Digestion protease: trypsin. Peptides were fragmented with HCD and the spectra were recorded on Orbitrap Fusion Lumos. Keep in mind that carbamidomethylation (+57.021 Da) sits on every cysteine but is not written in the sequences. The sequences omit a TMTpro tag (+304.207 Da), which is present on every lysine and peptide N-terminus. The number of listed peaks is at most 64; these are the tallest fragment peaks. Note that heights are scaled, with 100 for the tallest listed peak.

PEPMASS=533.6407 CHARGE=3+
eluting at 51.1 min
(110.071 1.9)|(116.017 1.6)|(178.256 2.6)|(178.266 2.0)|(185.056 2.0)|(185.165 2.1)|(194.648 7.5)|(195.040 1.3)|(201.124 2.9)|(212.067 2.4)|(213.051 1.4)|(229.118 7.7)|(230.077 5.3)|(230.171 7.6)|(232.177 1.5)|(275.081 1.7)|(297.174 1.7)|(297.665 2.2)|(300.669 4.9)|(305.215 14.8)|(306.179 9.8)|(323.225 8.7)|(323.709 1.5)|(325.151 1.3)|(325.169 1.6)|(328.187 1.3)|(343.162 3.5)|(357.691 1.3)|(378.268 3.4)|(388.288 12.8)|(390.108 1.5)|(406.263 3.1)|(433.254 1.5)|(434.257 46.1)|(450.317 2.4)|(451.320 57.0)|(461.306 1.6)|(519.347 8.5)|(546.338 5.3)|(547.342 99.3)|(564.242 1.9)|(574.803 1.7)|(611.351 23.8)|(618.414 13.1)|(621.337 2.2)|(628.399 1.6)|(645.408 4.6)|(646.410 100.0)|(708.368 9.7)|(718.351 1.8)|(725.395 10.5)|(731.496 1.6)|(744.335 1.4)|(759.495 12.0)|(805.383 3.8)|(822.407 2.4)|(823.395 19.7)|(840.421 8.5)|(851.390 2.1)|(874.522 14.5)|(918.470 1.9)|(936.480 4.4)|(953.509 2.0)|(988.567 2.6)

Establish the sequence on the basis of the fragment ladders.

A neutral mass of 1597.900 Da follows from the precursor at m/z 533.6407 with charge 3+.

y ions, from the C-terminus, starting at water plus a proton (19.018):
y1 451.320: +432.302 = K(+304.21)
y2 611.351: +160.031 = C(+57.02)
y3 725.395: +114.044 = N
y4 840.421: +115.026 = D
y5 953.509: +113.088 = L/I
From the last y ion to the whole peptide (MH+): 645.40 = a gap of unknown composition

b ions, from the N-terminus, starting at a proton (1.007):
b1 434.257: +433.250 = E with the terminal +304.21
b2 547.342: +113.085 = L/I
b3 646.410: +99.068 = V
b4 759.495: +113.085 = L/I
b5 874.522: +115.027 = D
b6 988.567: +114.045 = N
MH+ less water exceeds the last b ion by 592.33, corresponding to a gap that could be C(+57.02) + K(+304.21)

This spectrum was matched to ELVLDNCK, which has a computed mass of 1597.899 Da. These steps cannot tell L from I.

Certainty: confident
Peak identities:
  201.124 int. LD-CO
  229.118 int. LD
  230.077 int. DN
  275.081 int. NC
  297.665 y2-NH3++
  305.215 cleaved tag
  306.179 y2++
  328.187 int. VLD
  343.162 int. LDN
  390.108 int. DNC
  406.263 a1
  434.257 b1
  451.320 y1
  519.347 a2
  547.342 b2
  611.351 y2
  618.414 a3
  628.399 b3-H2O
  646.410 b3
  708.368 y3-NH3
  725.395 y3
  731.496 a4
  759.495 b4
  822.407 y4-H2O
  823.395 y4-NH3
  840.421 y4
  874.522 b5
  936.480 y5-NH3
  953.509 y5
  988.567 b6